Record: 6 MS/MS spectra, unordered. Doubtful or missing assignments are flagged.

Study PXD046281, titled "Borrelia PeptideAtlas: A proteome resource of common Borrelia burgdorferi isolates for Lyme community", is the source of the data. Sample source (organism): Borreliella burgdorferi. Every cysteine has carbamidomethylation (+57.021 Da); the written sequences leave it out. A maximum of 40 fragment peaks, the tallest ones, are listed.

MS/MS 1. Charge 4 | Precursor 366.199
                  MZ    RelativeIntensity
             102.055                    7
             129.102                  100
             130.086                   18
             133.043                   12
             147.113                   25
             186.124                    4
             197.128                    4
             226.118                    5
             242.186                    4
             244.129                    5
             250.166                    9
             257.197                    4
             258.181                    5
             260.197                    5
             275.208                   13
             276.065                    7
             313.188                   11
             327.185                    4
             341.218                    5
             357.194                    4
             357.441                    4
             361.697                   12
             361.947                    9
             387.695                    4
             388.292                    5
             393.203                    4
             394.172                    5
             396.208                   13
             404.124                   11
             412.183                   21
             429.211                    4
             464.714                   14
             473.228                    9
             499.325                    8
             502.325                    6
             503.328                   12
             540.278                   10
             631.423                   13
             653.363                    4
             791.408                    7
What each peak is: none
Best hit: no peptide assigned

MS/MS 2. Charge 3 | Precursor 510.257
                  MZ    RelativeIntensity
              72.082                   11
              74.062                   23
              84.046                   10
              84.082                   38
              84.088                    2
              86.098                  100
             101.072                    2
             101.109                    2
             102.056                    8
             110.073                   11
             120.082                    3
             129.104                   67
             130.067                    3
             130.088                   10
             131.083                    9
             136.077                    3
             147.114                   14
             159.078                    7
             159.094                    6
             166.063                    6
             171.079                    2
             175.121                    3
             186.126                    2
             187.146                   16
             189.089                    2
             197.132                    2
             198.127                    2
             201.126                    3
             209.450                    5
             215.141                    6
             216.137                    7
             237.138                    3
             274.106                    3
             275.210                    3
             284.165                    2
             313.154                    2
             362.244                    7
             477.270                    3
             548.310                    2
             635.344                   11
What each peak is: none
Best hit: unknown

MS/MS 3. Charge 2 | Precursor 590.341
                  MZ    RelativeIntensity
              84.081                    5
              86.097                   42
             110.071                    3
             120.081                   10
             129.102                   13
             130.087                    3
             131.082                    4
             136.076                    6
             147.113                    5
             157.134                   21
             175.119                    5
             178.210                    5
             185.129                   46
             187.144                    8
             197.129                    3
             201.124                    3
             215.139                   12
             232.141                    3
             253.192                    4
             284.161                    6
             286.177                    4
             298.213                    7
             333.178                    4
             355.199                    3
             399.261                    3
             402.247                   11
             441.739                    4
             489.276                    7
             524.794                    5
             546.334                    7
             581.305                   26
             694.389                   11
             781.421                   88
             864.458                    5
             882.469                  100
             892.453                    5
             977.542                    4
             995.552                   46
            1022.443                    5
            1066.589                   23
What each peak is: none
Best hit: unassigned

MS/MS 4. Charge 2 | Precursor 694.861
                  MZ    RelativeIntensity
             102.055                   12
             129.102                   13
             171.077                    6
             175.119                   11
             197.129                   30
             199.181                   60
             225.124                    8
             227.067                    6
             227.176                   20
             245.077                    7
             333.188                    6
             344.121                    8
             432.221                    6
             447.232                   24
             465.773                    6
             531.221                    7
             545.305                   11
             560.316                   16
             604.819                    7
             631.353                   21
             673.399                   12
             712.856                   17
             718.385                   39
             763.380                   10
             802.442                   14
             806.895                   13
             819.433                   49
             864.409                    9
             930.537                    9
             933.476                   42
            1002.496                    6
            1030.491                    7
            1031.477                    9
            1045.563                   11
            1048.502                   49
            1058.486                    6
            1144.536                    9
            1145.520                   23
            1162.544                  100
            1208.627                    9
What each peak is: none
Best hit: no reliable match

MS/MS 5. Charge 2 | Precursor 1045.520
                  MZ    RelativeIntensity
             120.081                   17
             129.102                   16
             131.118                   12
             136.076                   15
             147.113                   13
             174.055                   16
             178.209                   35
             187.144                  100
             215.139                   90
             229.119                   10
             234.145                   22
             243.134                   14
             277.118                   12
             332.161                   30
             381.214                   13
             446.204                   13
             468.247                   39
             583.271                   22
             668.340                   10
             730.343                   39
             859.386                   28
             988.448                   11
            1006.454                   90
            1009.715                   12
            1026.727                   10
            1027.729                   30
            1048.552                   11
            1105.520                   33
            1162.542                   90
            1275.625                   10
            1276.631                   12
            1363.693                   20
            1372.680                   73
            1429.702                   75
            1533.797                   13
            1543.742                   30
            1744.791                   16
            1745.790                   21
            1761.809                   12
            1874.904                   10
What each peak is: none
Best hit: no confident match

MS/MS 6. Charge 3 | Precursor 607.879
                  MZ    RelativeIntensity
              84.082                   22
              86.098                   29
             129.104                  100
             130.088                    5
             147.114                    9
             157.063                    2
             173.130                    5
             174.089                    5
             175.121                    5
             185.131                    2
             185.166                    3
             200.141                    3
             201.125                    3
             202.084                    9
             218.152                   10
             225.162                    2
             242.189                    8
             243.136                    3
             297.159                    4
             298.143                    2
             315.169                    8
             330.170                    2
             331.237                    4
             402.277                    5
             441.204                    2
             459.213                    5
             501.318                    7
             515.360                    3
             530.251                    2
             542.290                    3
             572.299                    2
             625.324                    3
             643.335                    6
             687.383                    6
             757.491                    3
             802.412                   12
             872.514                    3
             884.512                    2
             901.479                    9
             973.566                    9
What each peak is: none
Best hit: no reliable match